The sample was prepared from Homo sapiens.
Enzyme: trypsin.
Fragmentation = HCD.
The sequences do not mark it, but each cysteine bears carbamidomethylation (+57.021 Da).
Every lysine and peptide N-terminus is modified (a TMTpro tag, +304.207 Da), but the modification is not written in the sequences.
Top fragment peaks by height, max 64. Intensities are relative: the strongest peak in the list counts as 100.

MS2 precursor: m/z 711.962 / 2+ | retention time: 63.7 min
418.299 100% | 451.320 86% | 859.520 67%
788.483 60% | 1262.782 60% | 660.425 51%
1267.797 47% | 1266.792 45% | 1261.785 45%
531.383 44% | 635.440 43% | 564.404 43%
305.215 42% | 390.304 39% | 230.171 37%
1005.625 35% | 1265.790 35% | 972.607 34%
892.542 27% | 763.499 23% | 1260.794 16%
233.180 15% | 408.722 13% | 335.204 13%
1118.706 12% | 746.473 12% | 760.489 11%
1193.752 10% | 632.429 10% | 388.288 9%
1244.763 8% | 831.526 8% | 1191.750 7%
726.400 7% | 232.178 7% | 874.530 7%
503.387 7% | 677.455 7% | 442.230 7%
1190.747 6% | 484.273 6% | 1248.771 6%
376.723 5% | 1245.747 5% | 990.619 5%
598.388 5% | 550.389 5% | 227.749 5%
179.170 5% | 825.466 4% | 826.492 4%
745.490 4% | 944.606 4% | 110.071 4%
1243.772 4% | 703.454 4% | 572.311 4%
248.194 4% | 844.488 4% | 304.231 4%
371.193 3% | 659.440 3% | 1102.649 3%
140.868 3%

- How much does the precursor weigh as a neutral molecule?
  The value is 1421.909 Da, the product of (m/z − 1.00728) and 2.

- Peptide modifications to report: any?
  No, nothing to report.

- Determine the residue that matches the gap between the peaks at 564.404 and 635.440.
  Taking the difference yields 71.036, in agreement with alanine (A), residue mass 71.037.

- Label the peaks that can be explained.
  cleaved tag 305.215
int(LEQ) 371.193
a1 390.304
b1 418.299
int(LEQA) 442.230
y1 451.320
a2 503.387
b2 531.383
y2 564.404
a3 632.429
y3 635.440
b3 660.425
parent-NH3^2 703.454
y4-H2O 745.490
y4-NH3 746.473
a4 760.489
y4 763.499
b4 788.483
a5 831.526
b5 859.520
y5-H2O 874.530
y5 892.542
a6 944.606
b6 972.607
y6 1005.625

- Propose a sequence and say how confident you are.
  LLEQALK (confidence 98%)

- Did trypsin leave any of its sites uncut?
  Missed sites: 0.